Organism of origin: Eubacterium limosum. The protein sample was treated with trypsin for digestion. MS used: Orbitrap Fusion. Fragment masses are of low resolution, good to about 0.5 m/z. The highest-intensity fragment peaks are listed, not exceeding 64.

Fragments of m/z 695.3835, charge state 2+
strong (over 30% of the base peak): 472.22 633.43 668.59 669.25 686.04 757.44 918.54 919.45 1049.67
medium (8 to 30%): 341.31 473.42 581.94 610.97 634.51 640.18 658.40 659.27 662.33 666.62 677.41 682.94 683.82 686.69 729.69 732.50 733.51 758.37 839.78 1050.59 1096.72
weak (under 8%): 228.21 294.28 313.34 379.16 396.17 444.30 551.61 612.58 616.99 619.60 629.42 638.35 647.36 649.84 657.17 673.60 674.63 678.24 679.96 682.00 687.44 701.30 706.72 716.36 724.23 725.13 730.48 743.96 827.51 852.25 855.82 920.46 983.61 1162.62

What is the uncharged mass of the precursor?
Multiplying (m/z − 1.00728) by 2 gives a neutral mass of 1388.752 Da.

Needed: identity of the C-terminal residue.
The residue is lysine (K).

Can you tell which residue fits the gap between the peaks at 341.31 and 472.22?
Observed 130.91, residue mass 131.04, matched to methionine (M).

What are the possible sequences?
GGILMWVPEIFK
How sure: 0.99

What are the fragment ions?
  228.21 b3
  294.28 y2
  313.34 a4
  341.31 b4
  444.30 a5
  472.22 b5
  581.94 y9++
  633.43 y5
  634.51 y5 isotope
  658.40 b6
  659.27 b6 isotope
  686.04 p-H2O++
  732.50 y6
  757.44 b7
  758.37 b7 isotope
  918.54 y7
  919.45 y7 isotope
  983.61 b9
  1049.67 y8
  1050.59 y8 isotope
  1096.72 b10
  1162.62 y9

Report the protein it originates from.
Butyryl-CoA:acetate CoA-transferase (PTZ04_12760, A0ABT5UTF7), residues 59 to 70 (shared; other genes: 2).

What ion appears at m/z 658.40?
m/z 658.40: b6, the first 6 residues (GGILMW), charge 1+.

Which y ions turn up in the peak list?
y2, y5, y6, y7, y8 and y9.